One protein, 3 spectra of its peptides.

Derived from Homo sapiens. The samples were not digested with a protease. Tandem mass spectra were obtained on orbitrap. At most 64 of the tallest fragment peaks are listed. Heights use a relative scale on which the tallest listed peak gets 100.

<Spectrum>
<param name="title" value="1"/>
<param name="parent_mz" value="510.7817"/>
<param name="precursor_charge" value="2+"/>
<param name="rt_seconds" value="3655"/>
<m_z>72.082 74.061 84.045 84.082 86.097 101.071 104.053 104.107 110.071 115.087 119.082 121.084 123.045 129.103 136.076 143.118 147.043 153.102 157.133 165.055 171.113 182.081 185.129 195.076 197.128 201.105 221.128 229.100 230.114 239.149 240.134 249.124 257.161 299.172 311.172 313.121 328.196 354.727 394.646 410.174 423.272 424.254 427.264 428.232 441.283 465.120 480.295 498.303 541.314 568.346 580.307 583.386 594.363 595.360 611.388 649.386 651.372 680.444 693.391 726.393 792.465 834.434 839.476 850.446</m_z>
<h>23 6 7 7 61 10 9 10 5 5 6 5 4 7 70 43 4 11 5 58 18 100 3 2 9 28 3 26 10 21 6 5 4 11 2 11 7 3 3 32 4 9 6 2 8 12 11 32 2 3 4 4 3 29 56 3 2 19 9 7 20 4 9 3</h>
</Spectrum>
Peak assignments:
mz,ion
182.081,y1
136.076,imm(Y)
86.097,imm(L/I)
611.388,b6
143.118,a2
410.174,y3
498.303,b5
201.105,internal PM-CO
229.100,internal PM
72.082,imm(V)
171.113,b2
480.295,b5-H2O
299.172,b3
313.121,y2
153.102,b2-H2O
101.071,imm(Q)
104.053,imm(M)
839.476,b8
441.283,internal QKAI
84.082,imm(K-NH3)
84.045,imm(Q-NH3)
328.196,internal QKA
427.264,b4
157.133,internal AI-CO
257.161,internal QK
354.727,b7++
185.129,internal AI
850.446,y7
594.363,b6-NH3
Sequence: AVQKAIPMY
Estimated confidence: 99%

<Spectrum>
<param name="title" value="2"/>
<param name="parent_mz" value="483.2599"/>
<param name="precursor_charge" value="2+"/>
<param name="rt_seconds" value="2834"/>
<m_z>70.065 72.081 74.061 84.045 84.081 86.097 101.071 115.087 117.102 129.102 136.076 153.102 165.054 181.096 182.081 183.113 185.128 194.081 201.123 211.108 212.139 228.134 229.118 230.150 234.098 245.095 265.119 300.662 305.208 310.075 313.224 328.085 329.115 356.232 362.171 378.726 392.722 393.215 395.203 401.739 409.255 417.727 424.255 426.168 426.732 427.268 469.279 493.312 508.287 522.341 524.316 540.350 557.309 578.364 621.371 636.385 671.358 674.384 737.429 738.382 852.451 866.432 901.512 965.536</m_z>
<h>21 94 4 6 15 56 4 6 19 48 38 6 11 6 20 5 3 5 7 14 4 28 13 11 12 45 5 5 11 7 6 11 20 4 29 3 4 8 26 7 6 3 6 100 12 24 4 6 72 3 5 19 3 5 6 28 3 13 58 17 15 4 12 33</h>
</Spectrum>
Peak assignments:
mz,ion
426.168,y3
72.081,imm(V)
86.097,imm(L/I)
245.095,internal PM(+15.99)
136.076,imm(Y)
362.171,y3-CH4SO
228.134,b2
427.268,b4
70.065,imm(P)
182.081,y1
329.115,y2
540.350,b5
738.382,y6
84.081,imm(K-NH3)
211.108,b2-NH3
674.384,y6-CH4SO
313.224,internal KAI
84.045,imm(Q-NH3)
409.255,b4-H2O
265.119,y2-CH4SO
356.232,b3
101.071,imm(Q)
392.722,b7++
866.432,y7
185.128,internal AI
522.341,b5-H2O
Sequence: VQKAIPM(+15.99)Y
Estimated confidence: 99%

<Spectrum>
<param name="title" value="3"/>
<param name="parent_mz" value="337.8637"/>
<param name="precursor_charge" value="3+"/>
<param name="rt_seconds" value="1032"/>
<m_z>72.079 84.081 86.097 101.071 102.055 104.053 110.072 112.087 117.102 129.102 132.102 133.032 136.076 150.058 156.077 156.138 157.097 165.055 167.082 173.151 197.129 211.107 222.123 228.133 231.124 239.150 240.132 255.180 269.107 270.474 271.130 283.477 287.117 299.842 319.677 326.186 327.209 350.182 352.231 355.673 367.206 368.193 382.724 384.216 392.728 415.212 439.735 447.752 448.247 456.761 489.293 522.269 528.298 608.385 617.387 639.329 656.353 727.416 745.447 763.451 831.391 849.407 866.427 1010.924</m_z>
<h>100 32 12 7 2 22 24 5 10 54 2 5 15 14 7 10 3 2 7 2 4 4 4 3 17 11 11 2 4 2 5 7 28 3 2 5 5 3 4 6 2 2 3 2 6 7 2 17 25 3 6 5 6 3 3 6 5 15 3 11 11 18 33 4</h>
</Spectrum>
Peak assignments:
mz,ion
72.079,imm(V)
84.081,imm(K-NH3)
287.117,y2
448.247,y7-NH3++
110.072,imm(H)
104.053,imm(M)
150.058,y1
86.097,imm(L/I)
101.071,imm(Q)
415.212,y3
639.329,y5-NH3
528.298,y4
392.728,y6++
656.353,y5
211.107,b2-NH3
269.107,y2-H2O
456.761,y7++
228.133,b2
384.216,y6-NH3++
Sequence: VQKQIKHM
Estimated confidence: 99%

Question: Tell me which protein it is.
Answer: V-type proton ATPase subunit E 1 (ATP6V1E1, P36543).

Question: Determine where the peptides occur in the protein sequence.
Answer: VQKQIKHM (8-15), AVQKAIPMY (147-155), VQKAIPMY (148-155).

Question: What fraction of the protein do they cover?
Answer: The peptides cover 17 of the 226 residues, i.e. 8%.